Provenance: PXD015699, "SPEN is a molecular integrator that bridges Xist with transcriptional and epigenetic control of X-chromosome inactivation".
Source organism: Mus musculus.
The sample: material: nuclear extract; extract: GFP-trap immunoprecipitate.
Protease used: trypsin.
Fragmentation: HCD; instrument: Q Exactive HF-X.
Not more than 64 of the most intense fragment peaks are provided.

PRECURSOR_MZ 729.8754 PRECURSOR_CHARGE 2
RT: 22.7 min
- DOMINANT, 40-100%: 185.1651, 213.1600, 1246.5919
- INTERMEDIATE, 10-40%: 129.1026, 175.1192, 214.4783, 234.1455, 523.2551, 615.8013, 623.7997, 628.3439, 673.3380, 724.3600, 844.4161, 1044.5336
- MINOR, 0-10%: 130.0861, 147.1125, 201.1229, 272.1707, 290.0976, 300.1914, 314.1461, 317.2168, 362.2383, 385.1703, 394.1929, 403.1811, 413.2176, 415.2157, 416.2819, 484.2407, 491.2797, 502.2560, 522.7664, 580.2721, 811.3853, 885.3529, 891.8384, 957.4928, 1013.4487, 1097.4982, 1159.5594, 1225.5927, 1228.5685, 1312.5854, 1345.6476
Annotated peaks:
y1	147.1125
y2	234.1455
y3	362.2383
y4	491.2797
y5	628.3439
y7	844.4161
y8	957.4928
y9	1044.5336
y9^2+	522.7664
y10	1159.5594
y10^2+	580.2721
y11	1246.5919
y11^2+	623.7997
y12	1345.6476
y12^2+	673.3380
b2	213.1600
b3	300.1914
b4	415.2157
b5	502.2560
b10	1097.4982
b11	1225.5927
y1-H2O	129.1026
y1-NH3	130.0861
y11-H2O	1228.5685
b5-H2O	484.2407
a2	185.1651
internal SL	201.1229
internal SDS	290.0976
internal SDSL	403.1811
Putative peptide: LVSDSLSEHEKSK (confidence 99%)
Molecular formula: C61H103N17O24 | Calculated mass: 1457.7362 Da | Precursor mass error: +0.0 ppm | Matched intensity: 77% | Bond coverage: 11 of 12 | Protein match: Zinc finger RNA-binding protein (Zfr, O88532) | Location: 757-769 | Protein's organism: Mus musculus | Neutral mass: 1457.736 Da | Residues whose order the peaks leave open: S7-E8